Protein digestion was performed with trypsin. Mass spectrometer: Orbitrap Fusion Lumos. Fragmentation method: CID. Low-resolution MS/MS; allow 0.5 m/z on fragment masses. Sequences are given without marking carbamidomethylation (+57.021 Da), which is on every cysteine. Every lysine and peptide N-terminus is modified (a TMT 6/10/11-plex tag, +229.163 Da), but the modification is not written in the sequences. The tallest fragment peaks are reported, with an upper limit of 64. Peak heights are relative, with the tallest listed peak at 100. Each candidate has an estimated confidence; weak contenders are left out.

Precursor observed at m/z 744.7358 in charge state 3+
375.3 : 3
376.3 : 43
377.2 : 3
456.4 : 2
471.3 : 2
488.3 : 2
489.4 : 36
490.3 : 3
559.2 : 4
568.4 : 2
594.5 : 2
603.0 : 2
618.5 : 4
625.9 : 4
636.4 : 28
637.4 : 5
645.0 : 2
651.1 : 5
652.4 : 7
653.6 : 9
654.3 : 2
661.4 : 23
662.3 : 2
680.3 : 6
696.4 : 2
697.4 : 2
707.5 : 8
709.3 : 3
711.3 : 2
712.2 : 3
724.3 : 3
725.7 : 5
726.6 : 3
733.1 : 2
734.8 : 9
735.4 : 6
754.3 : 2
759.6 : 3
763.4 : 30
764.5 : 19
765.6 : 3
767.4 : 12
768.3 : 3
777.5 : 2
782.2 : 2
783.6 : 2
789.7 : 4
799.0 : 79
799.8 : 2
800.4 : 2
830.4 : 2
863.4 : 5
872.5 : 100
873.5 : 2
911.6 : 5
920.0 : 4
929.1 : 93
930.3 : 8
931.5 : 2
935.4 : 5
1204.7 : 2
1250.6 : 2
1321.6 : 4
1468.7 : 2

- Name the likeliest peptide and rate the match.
  ASEYSPASLDAFGAFLK
Assignment confidence: near certain

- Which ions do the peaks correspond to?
  376.3: y1, 489.4: y2, 636.4: y3, 707.5: y4, 764.5: y5, 911.6: y6, 680.3: b4, 767.4: b5, 935.4: b7, 1250.6: b10, 625.9: b10++, 1321.6: b11, 661.4: b11++, 1468.7: b12, 734.8: b12++, 763.4: b13++, 799.0: b14++, 872.5: b15++, 929.1: b16++, 618.5: y3-H2O, 754.3: b13-H2O++, 863.4: b15-H2O++, 920.0: b16-H2O++, 377.2: y1 isotope, 490.3: y2 isotope, 637.4: y3 isotope, 765.6: y5 isotope, 768.3: b5 isotope

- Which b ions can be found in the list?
  b4, b5, b7, b10, b11, b12, b13, b14, b15 and b16.